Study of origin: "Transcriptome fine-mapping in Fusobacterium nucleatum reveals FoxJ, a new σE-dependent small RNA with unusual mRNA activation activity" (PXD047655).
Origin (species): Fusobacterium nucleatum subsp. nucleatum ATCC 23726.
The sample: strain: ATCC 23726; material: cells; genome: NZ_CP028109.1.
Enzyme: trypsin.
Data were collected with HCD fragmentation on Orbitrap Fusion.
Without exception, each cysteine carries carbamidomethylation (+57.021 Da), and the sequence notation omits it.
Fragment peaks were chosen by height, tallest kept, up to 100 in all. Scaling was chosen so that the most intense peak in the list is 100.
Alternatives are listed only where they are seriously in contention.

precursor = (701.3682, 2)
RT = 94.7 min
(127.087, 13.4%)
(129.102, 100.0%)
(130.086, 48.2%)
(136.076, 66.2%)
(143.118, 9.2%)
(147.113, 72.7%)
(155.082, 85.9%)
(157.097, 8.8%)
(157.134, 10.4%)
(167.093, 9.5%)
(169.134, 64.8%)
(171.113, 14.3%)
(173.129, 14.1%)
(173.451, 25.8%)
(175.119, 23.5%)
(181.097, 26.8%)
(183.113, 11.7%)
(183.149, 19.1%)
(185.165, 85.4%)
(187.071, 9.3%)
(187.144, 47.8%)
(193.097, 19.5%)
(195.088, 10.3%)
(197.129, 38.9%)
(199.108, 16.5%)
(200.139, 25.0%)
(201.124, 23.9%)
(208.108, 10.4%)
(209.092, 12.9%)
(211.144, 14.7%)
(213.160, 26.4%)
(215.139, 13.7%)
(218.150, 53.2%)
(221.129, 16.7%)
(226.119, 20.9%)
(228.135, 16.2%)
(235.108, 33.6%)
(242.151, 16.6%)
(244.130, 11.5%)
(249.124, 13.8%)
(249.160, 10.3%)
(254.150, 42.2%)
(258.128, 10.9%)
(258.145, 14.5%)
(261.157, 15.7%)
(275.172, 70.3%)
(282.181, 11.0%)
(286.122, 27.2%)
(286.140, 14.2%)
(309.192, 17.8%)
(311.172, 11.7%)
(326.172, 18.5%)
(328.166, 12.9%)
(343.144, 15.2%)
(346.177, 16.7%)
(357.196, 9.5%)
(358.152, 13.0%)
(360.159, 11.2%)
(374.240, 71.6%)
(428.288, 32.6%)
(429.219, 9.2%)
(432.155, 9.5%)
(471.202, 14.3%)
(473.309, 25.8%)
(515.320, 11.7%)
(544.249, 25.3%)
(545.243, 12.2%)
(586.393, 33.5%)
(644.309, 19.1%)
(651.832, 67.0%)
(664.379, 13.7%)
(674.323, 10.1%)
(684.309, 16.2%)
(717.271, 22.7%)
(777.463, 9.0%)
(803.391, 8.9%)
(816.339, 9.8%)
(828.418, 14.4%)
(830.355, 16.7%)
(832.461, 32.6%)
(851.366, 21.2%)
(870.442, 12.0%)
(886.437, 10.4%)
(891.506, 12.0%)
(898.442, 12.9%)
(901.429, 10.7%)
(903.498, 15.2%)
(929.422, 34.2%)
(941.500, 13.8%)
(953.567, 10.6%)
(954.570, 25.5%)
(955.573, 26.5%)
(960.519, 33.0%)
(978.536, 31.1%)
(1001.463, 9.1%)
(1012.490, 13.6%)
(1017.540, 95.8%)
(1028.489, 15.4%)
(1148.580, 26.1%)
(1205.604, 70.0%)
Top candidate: VPGMGGAMDLVVGAK - 99%
Modified residues: none
Error: +4.5 ppm
Explained intensity: 47%
Bonds covered: 13 of 14
Protein: 3-oxoacid CoA-transferase, B subunit (dxnH2, D5RCS1)
Protein's organism: Fusobacterium nucleatum
Order taken from the database: M8-D9
Explained peaks:
* 129.102 = y1-H2O+
* 130.086 = y1-NH3+
* 147.113 = y1+
* 169.134 = a2+
* 197.129 = b2+
* 200.139 = y2-H2O+
* 201.124 = y2-NH3+
* 218.150 = y2+
* 228.135 = int VGA
* 254.150 = b3+
* 258.145 = y3-NH3+
* 275.172 = y3+
* 286.122 = int PGM
* 343.144 = int PGMG
* 360.159 = int MDL
* 374.240 = y4+
* 471.202 = int PGMGGA
* 473.309 = y5+
* 586.393 = y6+
* 651.832 = y14++
* 816.339 = b9+
* 832.461 = y8+
* 901.429 = a10+
* 903.498 = y9+
* 929.422 = b10+
* 960.519 = y10+
* 1017.540 = y11+
* 1028.489 = b11+
* 1148.580 = y12+
* 1205.604 = y13+